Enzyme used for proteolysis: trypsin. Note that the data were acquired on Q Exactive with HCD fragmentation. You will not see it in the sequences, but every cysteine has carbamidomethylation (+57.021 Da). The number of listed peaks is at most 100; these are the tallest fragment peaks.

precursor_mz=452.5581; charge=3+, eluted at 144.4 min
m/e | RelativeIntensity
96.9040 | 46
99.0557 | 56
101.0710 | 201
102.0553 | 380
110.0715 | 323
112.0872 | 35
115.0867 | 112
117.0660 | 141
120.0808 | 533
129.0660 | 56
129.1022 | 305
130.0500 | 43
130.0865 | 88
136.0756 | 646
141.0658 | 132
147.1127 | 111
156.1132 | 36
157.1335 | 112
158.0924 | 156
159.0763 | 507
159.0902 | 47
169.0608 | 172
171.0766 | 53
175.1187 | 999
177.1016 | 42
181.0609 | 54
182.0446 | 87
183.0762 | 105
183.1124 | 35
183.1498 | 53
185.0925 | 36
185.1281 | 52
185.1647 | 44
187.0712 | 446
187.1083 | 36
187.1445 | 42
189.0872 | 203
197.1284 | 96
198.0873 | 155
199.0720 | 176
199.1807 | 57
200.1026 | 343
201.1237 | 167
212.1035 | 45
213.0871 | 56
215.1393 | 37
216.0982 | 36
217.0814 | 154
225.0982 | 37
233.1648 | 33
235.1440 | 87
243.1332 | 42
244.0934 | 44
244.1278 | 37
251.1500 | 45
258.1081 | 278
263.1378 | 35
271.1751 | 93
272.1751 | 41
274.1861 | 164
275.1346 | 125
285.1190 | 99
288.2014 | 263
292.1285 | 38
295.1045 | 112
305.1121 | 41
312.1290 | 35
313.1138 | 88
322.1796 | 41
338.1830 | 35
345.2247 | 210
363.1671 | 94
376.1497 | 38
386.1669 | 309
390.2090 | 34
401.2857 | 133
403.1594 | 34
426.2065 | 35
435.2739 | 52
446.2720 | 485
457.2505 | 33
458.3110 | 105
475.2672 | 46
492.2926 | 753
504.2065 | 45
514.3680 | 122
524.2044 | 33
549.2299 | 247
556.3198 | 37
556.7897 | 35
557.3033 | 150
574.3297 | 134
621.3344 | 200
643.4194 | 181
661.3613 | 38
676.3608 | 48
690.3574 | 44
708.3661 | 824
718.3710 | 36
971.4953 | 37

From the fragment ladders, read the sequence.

Neutral precursor mass: 1354.652 Da, from m/z 452.5581 at charge 3+.

In the y series, reading runs from the C-terminus and begins at water plus a proton (19.018):
y1 175.1187: +156.1009 = R
y2 288.2014: +113.0827 = L/I
y3 435.2739: +147.0725 = F
y4 492.2926: +57.0187 = G
y5 621.3344: +129.0418 = E
y6 708.3661: +87.0317 = S
Between the last y ion and the whole peptide (MH+): 647.29 = residues not identified by this step

b fragments, read from the N-terminus, starting with one proton (1.007):
b(n) 187.0712: +186.0639 = a gap that may be W, or A + D, or E + G (this step gives no order)
b(n) 258.1081: +71.0369 = A
b(n) 386.1669: +128.0588 = Q
b(n) 549.2299: +163.0630 = Y

Across the two ladders, b 549.2299 to the complement of y 708.3661: 99.07 = V

The steps fix <gap 186.0639>AQYVSEGFLR, where a mass stands for residues that they leave open. L stands for leucine or isoleucine, which have the same mass.

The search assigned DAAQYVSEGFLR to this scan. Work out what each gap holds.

186.0639: DA, 186.064 by calculation
The whole peptide comes to 1354.652 Da, against 1354.652 measured.

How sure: 99%
Peak identities:
imm(Q)	101.0710
imm(E)	102.0553
imm(R-NH3)	112.0872
imm(F)	120.0808
imm(Y)	136.0756
y(1)-NH3	158.0924
a(2)	159.0763
b(2)-H2O	169.0608
y(1)	175.1187
b(2)	187.0712
int VS	187.1083
int SE-CO	189.0872
int SE-H2O	199.0720
int AQ	200.1026
int SE	217.0814
int YV-CO	235.1440
b(3)	258.1081
int YV	263.1378
y(2)-NH3	271.1751
y(2)	288.2014
int QY	292.1285
int AQY	363.1671
b(4)	386.1669
y(3)	435.2739
y(4)-NH3	475.2672
y(4)	492.2926
b(5)	549.2299
y(5)	621.3344
y(6)-H2O	690.3574
y(6)	708.3661